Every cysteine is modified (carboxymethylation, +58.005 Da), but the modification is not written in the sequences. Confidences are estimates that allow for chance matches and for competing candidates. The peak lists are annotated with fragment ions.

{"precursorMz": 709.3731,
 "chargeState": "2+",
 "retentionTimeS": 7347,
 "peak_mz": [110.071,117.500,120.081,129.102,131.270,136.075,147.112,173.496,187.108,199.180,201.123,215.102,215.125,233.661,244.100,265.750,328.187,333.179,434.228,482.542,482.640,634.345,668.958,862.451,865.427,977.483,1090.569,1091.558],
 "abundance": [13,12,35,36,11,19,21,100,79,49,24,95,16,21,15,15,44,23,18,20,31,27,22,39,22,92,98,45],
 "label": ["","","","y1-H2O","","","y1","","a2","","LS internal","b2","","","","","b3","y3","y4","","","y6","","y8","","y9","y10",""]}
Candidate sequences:
- DVILDDLSLTGEK, probability 99%
Mods: none
Formula: C61H104N14O24
Precursor error: -2.2 ppm
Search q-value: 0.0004
Observed mass: 1416.732 Da
Order taken from the database: D1-V2, D6-L7, S8-L9, G11-E12

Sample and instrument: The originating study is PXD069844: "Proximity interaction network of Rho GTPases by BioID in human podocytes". Sample origin: Homo sapiens. BioID proximity labelling in immortalized human podocytes with BirA-tagged RhoA, Rac1 and Cdc42 baits. Baits cover wild-type, nucleotide-free and constitutively active forms to map interactors of each nucleotide state. Sample details: material: immortalized podocytes, streptavidin pulldown. Cleaved with trypsin. Instrument used: Orbitrap Fusion.